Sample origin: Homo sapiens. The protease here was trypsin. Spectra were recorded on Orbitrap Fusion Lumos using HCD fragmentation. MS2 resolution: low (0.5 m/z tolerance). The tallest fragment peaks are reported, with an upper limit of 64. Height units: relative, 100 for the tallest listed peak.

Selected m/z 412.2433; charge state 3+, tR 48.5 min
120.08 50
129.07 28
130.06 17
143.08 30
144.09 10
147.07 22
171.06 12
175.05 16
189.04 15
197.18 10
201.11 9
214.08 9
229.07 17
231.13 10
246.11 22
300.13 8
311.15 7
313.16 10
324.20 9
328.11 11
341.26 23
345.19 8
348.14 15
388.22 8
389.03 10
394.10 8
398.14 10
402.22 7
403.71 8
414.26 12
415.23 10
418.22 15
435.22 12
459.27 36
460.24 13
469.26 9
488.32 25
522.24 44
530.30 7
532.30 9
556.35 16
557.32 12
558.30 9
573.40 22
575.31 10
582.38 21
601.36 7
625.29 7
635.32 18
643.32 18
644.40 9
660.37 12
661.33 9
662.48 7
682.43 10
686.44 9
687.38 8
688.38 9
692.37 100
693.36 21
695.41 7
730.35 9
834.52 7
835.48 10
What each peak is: immonium F 120.08, y1-H2O 129.07, y1 147.07, y2 246.11, b3-NH3 324.20, b3 341.26, y3 345.19, y4 402.22, y5 459.27, y5 13C 460.24, b4 488.32, y6 573.40, b5 575.31, y7 660.37
Plausible peptides: {"KVLFSSNGGVVK": "99%"}
PTMs: none | Elemental formula: C56H95N15O16 | Mass error: -0.0 ppm | Explained intensity: 29% | Protein: Polypyrimidine tract-binding protein 1 (PTBP1, P26599) | Residues: 497-508 | Protein's organism: Homo sapiens | Precursor neutral mass: 1233.708 Da